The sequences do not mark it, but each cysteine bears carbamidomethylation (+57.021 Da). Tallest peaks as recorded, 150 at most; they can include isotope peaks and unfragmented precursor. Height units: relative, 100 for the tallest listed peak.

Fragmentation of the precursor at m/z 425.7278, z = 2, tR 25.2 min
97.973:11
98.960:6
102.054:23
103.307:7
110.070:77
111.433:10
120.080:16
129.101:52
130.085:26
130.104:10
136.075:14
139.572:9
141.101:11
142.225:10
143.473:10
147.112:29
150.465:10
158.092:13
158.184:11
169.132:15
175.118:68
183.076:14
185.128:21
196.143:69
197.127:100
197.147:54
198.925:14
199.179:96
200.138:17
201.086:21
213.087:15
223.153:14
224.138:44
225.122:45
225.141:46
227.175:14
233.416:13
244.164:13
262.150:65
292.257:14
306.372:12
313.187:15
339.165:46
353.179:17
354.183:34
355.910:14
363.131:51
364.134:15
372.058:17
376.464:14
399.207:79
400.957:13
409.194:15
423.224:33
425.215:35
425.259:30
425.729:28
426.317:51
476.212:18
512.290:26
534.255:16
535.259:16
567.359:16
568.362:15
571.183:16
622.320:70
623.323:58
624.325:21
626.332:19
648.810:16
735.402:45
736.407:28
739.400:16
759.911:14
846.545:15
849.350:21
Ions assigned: 175.118 y1 +R, 262.150 y2 +S, 399.207 y3 +H, 512.290 y4 +L, 626.332 y5 +N, 225.122 b2 +[-17.0265]-QL, 339.165 b3 +N, 158.092 y1-NH3, 197.127 a2, 425.729 p++, 110.070 imm H
Call: [-17.0265]-QLNLHSR - 99%
Modifications: cyclisation to pyroglutamate on the N-terminus; Elemental formula: C36H59N13O11; Monoisotopic mass: 849.4457 Da; Precursor mass error: -5.5 ppm; Explained intensity: 27%; Cleavages seen: 5 of 6; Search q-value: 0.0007; Protein's organism: Flavobacterium johnsoniae; Order taken from the database: Q1-L2

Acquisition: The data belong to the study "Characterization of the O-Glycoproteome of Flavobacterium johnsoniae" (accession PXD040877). The sample originates from Flavobacterium johnsoniae UW101. The digest was prepared with trypsin. Mass spectrometer used: Orbitrap Fusion Lumos.